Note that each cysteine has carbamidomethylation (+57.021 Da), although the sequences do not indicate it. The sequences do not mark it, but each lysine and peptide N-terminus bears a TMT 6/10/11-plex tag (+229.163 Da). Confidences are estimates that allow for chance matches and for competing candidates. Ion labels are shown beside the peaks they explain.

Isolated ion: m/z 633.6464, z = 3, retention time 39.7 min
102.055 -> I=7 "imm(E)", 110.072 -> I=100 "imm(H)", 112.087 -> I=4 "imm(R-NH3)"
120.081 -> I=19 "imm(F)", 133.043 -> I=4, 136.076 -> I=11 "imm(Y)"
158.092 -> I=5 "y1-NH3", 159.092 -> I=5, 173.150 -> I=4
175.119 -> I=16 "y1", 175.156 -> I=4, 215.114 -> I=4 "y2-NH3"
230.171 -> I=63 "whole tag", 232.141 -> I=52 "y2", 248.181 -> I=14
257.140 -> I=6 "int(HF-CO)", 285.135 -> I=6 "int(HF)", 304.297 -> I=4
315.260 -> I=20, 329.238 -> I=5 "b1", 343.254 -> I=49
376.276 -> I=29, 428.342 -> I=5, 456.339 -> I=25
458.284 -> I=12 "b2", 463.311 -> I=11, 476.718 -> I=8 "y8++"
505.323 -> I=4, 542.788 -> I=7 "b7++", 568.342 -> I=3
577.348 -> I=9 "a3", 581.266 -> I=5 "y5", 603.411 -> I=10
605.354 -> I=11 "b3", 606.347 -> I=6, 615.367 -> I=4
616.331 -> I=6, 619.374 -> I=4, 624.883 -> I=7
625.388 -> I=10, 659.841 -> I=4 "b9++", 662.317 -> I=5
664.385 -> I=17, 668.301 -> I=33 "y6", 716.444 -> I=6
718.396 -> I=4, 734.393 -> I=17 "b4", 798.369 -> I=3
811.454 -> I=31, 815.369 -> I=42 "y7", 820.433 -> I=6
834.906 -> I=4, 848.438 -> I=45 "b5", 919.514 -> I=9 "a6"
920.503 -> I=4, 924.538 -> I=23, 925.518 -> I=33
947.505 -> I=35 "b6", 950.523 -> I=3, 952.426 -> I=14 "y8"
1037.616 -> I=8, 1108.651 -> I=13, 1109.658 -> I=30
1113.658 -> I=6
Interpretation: VEFENVHFSYADGR
P(correct): 0.99
Modifications: only the fixed ones
Theoretical neutral mass: 1897.9162 Da
Precursor error: +0.6 ppm
Backbone bonds with an ion: 11 of 13
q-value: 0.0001
Observed mass: 1897.917 Da
Likely interfering peptide: LIFSNSK, 2+, precursor 633.90. Ions: y1 376.276, b2 456.339, y2 463.311, b3 603.411, y4 664.385, y5 811.454, y6 924.538

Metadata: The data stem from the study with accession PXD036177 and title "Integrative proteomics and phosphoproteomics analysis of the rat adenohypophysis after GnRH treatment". The biological source of the sample is Rattus norvegicus. Recorded for this sample: material: adenohypophysis; multiplexed conditions: negative control and GnRH (gonadorelin) treated. Peptides were produced with trypsin as the protease. Instrument and fragmentation method: Q Exactive HF, HCD.